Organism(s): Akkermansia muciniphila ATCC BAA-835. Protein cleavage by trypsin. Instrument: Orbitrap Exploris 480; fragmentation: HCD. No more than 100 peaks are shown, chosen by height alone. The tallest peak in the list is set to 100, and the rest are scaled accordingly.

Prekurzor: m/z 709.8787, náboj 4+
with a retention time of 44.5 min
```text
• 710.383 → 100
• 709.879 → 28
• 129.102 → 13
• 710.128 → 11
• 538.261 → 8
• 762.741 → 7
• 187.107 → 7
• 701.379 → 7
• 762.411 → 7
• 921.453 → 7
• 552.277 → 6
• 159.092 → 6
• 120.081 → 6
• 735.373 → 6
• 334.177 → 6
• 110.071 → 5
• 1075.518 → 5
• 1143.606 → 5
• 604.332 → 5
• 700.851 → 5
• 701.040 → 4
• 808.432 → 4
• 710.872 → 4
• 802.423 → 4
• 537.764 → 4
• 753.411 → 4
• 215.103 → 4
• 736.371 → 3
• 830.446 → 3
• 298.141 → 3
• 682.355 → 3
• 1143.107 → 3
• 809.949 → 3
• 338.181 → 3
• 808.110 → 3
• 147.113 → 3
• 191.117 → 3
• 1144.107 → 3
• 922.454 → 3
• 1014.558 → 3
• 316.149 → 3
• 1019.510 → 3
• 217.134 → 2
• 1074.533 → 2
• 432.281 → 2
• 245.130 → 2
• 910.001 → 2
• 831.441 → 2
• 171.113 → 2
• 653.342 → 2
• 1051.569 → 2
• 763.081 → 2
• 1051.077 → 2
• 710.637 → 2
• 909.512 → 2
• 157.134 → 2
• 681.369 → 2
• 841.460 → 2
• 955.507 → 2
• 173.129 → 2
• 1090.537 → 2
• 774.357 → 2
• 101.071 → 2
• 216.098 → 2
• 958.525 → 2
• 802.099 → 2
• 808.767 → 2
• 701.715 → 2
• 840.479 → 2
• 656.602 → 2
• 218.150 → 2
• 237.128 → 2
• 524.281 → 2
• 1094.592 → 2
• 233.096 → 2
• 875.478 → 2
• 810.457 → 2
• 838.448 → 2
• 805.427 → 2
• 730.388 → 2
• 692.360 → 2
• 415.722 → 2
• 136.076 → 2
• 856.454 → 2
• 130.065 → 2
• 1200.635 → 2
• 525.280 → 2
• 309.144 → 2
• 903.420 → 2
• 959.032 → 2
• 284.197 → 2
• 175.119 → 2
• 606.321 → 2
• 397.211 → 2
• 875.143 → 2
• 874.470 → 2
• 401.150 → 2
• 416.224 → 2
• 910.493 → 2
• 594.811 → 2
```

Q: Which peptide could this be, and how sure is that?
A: DVTVHPSPWAQIKQSLKWMGDTLAK - 99%

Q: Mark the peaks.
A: 709.879 is prec^4+ | 129.102 is y1-H2O | 710.128 is prec^4+ M+1 | 762.741 is y20^3+ M+1 | 187.107 is a2 | 701.379 is b18^3+ | 762.411 is y20^3+ | 921.453 is y8 | 552.277 is b5 | 159.092 is imm. W | 735.373 is y7 | 110.071 is imm. H | 1143.606 is y20^2+ M+1 | 604.332 is y6 | 701.040 is y18^3+ | 802.423 is b21^3+ | 753.411 is y13^2+ | 215.103 is b2 | 736.371 is y7 M+1 | 298.141 is b3-H2O | 1143.107 is y20^2+ | 809.949 is y14^2+ | 338.181 is int TVH | 808.110 is y21^3+ | 147.113 is y1 | 1144.107 is y20^2+ M+2 | 922.454 is y8 M+1 | 316.149 is b3 | 1019.510 is b9 | 432.281 is y4 | 763.081 is y20^3+ M+2 | 1051.077 is y18^2+ | 909.512 is y16^2+ | 1090.537 is b10 | 101.071 is imm. Q | 958.525 is b17^2+ | 701.715 is b18^3+ M+1 | 218.150 is y2 | 524.281 is a5 | 1094.592 is y19^2+ | 810.457 is y14^2+ M+1 | 959.032 is b17^2+ M+1 | 397.211 is b4-H2O